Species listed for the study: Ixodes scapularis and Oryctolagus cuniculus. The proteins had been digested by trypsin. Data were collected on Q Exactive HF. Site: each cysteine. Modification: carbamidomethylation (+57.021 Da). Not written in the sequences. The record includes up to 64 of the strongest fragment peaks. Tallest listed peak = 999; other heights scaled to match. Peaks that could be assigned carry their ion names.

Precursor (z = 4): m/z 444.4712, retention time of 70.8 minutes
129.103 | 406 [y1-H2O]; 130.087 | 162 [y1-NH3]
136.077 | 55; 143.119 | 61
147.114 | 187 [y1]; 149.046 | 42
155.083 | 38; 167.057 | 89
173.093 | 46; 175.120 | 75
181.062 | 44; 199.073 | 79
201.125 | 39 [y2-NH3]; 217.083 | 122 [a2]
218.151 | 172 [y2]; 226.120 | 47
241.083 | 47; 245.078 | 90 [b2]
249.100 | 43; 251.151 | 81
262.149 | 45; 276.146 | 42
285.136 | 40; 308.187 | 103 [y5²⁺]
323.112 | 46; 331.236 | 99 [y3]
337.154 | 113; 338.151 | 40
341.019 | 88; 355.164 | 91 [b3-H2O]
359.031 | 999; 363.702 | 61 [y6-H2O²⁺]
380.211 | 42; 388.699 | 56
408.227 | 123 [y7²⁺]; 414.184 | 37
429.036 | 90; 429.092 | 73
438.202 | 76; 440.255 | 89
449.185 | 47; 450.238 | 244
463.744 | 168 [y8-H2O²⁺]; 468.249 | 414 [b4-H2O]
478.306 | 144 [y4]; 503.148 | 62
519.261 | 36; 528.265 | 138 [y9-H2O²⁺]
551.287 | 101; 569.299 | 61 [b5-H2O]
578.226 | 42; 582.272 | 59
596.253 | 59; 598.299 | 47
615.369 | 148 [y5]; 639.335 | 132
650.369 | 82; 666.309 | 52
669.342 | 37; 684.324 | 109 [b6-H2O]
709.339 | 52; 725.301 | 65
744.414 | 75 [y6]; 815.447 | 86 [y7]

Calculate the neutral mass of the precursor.
Subtract 1.00728 from the m/z and multiply the result by 4: 1773.856 Da.

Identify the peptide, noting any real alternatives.
EDKLTDEEAEHFLAK (99%)

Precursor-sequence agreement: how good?
The calculated m/z comes out at 444.4678, for an error of +7.6 ppm.

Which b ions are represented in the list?
b2.

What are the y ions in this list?
y1, y2, y3, y4, y5, y6 and y7.